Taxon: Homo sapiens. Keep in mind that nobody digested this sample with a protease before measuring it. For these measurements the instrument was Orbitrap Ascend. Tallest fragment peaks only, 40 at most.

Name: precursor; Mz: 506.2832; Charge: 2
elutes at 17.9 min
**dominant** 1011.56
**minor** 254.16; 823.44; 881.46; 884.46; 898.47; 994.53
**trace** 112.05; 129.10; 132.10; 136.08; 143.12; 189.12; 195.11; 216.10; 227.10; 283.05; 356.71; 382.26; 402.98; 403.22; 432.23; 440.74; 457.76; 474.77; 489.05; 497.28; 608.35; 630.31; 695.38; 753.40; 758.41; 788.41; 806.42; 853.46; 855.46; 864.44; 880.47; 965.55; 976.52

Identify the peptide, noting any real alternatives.
* RPKPESQGI [99%]

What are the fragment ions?
1011.56 [prec] | 254.16 [b2] | 823.44 [b7] | 382.26 [b3] | 608.35 [b5] | 695.38 [b6] | 806.42 [b7-17] | 630.31 [y6] | 497.28 [prec-18^2+] | 440.74 [b8^2+] | 758.41 [y7] | 880.47 [b8] | 189.12 [y2] | 855.46 [y8] | 403.22 [b7-18^2+] | 432.23 [b8-17^2+] | 132.10 [y1]

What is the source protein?
Zinc finger protein 281 (ZNF281, Q9Y2X9), residues 223 to 231.

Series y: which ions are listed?
y1, y2, y6, y7 and y8.